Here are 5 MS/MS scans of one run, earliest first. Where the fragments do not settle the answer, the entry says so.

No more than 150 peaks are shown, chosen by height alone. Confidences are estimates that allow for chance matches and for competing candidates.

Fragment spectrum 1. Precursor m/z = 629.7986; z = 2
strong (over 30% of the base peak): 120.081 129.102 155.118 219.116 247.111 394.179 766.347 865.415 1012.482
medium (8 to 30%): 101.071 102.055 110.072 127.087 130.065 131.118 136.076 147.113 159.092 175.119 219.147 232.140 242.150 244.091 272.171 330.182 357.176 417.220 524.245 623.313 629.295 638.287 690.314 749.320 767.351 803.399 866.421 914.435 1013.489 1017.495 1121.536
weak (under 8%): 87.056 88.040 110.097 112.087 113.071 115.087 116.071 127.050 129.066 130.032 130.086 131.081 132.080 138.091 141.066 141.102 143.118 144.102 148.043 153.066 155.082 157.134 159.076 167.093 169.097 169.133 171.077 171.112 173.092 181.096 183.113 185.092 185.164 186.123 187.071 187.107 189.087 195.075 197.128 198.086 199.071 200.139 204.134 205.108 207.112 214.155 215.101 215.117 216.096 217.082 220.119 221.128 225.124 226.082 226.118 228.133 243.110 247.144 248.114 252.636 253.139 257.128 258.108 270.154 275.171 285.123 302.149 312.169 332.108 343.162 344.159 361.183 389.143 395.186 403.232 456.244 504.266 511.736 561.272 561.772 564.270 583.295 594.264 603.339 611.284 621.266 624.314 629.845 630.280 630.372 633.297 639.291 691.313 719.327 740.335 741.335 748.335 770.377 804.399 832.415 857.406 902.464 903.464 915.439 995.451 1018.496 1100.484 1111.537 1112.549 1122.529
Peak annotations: 175.119 is y1 +R, 361.183 is y2 +E(cam), 524.245 is y3 +Y, 638.287 is y4 +N, 766.347 is y5 +Q, 865.415 is y6 +V, 1012.482 is y7 +F, 247.111 is b2 +M(ox)V, 394.179 is b3 +F, 344.159 is y2-NH3, 621.266 is y4-NH3, 748.335 is y5-H2O, 749.320 is y5-NH3, 995.451 is y7-NH3, 183.113 is b2-CH4SO, 330.182 is b3-CH4SO, 219.116 is a2, 200.139 is internal VQ-CO, 219.147 is internal VF-CO, 228.133 is internal VQ, 243.110 is internal QN, 247.144 is internal VF, 87.056 is Imm-N, 101.071 is Imm-Q, 112.087 is Imm-R-NH3, 120.081 is Imm-F, 136.076 is Imm-Y, 220.119 is a2+i, 248.114 is b2+i, 395.186 is b3+i, 639.291 is y4+i, 767.351 is y5+i, 866.421 is y6+i, 1013.489 is y7+i
Hits:
1. M(ox)VFVQNYE(cam)R: 75%

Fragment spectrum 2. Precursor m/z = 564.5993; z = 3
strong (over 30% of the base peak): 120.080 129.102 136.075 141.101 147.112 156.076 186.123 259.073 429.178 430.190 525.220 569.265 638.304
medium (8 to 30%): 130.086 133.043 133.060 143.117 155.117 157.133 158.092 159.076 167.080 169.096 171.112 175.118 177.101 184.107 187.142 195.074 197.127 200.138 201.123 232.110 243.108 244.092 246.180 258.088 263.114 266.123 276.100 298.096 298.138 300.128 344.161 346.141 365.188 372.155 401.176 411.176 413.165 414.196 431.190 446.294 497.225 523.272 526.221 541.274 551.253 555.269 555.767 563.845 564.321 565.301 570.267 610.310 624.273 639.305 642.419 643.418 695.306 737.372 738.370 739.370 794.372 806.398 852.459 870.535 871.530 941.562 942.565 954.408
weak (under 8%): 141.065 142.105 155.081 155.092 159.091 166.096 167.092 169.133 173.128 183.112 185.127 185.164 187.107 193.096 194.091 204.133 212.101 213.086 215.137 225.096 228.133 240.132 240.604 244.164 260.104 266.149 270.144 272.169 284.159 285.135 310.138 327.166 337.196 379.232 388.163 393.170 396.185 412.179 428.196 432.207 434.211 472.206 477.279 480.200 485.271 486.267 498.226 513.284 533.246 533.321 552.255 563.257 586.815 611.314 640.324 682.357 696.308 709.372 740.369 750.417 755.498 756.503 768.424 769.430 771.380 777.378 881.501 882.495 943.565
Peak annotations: 133.060 is y1 +N, 430.190 is y4 +PAE, 624.273 is y6 +GH, 695.306 is y7 +A, 794.372 is y8 +V, 954.408 is y9 +C(cam), 298.096 is b2 +HC(cam), 411.176 is b3 +I, 525.220 is b4 +N, 263.114 is b4²⁺, 638.304 is b5 +L, 737.372 is b6 +V, 244.092 is y2-H2O, 412.179 is y4-H2O, 413.165 is y4-NH3, 393.170 is b3-H2O, 497.225 is a4, 610.310 is a5, 709.372 is a6, 133.043 is Imm-C(cam), 431.190 is y4+i, 498.226 is a4+i, 526.221 is b4+i, 611.314 is a5+i, 639.305 is b5+i, 696.308 is y7+i, 738.370 is b6+i
Hits:
1. HC(cam)INLVC(cam)VAGHPAEN via the M+1 peak: 99%
Share of listed intensity explained: 22% | Protein's organism: Phaeodactylum tricornutum

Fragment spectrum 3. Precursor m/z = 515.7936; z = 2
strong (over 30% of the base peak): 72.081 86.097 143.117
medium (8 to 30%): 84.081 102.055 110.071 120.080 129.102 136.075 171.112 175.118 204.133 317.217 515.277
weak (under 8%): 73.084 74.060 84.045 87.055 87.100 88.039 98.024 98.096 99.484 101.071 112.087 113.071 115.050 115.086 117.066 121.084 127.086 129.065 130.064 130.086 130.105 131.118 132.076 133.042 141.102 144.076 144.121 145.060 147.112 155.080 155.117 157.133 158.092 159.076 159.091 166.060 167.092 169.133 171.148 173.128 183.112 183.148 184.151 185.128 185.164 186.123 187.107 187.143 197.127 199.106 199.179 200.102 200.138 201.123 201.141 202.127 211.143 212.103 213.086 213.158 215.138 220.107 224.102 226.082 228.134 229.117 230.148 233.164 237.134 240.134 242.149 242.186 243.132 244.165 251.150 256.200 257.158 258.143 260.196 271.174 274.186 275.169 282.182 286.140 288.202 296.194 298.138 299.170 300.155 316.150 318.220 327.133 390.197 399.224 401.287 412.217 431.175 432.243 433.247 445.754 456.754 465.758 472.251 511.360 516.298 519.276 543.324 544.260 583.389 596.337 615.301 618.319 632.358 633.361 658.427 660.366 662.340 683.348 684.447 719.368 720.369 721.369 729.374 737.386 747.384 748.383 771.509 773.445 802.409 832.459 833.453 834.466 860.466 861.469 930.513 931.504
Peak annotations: 147.112 is y1 +K, 260.196 is y2 +L, 432.243 is y3 +D(cam), 519.276 is y4 +S, 632.358 is y5 +L, 747.384 is y6 +D, 860.466 is y7 +L, 931.504 is y8 +A, 171.112 is b2 +VA, 399.224 is b4 +LD, 129.102 is y1-H2O, 130.086 is y1-NH3, 242.186 is y2-H2O, 729.374 is y6-H2O, 143.117 is a2, 256.200 is a3, 157.133 is internal AL-CO, 173.128 is internal LS-CO, 183.112 is internal LS-H2O, 185.128 is internal AL, 201.123 is internal LS, 229.117 is internal LD, 258.143 is internal D(cam)L-CO, 286.140 is internal D(cam)L, 298.138 is internal DLS-H2O, 300.155 is internal ALD, 316.150 is internal DLS, 72.081 is Imm-V, 84.081 is Imm-K-NH3, 86.097 is Imm-L/I, 88.039 is Imm-D, 73.084 is Imm-V+i, 87.100 is Imm-L/I+i, 130.105 is y1-H2O+i, 144.121 is a2+i, 202.127 is internal LS+i, 433.247 is y3+i, 633.361 is y5+i, 748.383 is y6+i, 861.469 is y7+i
Hits:
1. VALDLSD(cam)LK: 60%

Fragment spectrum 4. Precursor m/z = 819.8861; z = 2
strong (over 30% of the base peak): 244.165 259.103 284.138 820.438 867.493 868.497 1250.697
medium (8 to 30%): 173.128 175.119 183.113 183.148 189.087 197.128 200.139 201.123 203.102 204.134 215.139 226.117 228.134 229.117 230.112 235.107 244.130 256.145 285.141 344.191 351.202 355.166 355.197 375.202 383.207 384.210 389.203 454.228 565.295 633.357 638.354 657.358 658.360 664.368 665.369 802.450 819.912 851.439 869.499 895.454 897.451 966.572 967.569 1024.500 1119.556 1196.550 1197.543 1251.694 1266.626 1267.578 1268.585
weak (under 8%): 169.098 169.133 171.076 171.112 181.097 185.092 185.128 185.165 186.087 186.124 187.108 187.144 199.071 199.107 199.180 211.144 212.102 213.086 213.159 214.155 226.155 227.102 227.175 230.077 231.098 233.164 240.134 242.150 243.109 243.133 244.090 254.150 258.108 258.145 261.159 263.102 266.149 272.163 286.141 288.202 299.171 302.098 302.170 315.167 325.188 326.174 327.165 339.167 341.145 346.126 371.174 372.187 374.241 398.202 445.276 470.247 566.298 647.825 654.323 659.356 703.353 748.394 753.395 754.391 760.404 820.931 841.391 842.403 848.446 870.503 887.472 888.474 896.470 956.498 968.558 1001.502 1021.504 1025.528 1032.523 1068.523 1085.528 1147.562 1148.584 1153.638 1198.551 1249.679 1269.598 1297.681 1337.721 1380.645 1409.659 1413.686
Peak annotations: 244.165 is y2 +PK, 633.357 is y5 +FLE, 895.454 is y7 +FD, 1024.500 is y8 +E, 1196.550 is y9 +D(cam), 1267.578 is y10 +A, 259.103 is b3 +SGN, 372.187 is b4 +L, 226.155 is y2-H2O, 355.197 is y3-H2O, 344.191 is a4, 1197.543 is y9+i, 1198.551 is y9+2i, 1268.585 is y10+i, 1269.598 is y10+2i
Hits:
1. SGNLAD(cam)EFDFLEPK: 35%

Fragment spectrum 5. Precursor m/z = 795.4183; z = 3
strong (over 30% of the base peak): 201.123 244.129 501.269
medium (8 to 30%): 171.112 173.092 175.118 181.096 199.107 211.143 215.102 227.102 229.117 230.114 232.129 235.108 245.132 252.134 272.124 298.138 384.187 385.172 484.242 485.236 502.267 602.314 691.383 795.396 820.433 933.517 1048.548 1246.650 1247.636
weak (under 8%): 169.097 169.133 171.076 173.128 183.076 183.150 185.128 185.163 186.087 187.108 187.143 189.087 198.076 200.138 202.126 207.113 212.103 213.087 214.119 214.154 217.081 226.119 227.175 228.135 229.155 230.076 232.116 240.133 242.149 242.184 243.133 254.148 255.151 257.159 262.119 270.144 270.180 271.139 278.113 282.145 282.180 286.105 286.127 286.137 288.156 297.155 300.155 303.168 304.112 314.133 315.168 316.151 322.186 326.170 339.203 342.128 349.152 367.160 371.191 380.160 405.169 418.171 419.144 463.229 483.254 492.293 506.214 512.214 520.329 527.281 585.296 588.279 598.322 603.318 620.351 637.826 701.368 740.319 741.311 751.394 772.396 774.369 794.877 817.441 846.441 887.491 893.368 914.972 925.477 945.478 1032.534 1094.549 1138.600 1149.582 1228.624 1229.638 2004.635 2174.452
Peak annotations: 175.118 is y1 +R, 322.186 is y2 +F, 492.293 is y4 +AV, 620.351 is y5 +Q, 691.383 is y6 +A, 820.433 is y7 +E, 933.517 is y8 +L, 1048.548 is y9 +D, 1149.582 is y10 +T, 1246.650 is y11 +P, 272.124 is b3 +N(deam)GV, 1138.600 is b12, 1228.624 is y11-H2O, 244.129 is a3, 270.180 is internal GVL, 271.139 is internal AQA, 282.145 is internal LEG-H2O, 300.155 is internal LEG, 314.133 is internal PTD, 371.191 is internal LEGA, 245.132 is a3+i
Hits:
1. N(deam)GVLGVLEGANLPTDLEAQAVFR: 80%
2. NGVLGVLEGAN(deam)LPTDLEAQAVFR: 5%
Protein's organism: Phaeodactylum tricornutum

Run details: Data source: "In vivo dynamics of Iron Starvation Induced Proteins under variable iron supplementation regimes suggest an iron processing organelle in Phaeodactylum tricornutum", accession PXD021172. Source species: Phaeodactylum tricornutum. The study follows the in vivo localisation of fluorescently tagged iron starvation induced proteins in the diatom Phaeodactylum tricornutum under different iron sources and iron status. A global proteomic analysis compared iron-deficient cells with iron-deficient cells exposed to the siderophore-analogue gallium-desferrichrome (Ga(III)-DFCH) to identify cellular responses to siderophores. Experimental condition: material: cells. The proteins underwent trypsin digestion. These spectra were measured on Q Exactive Plus.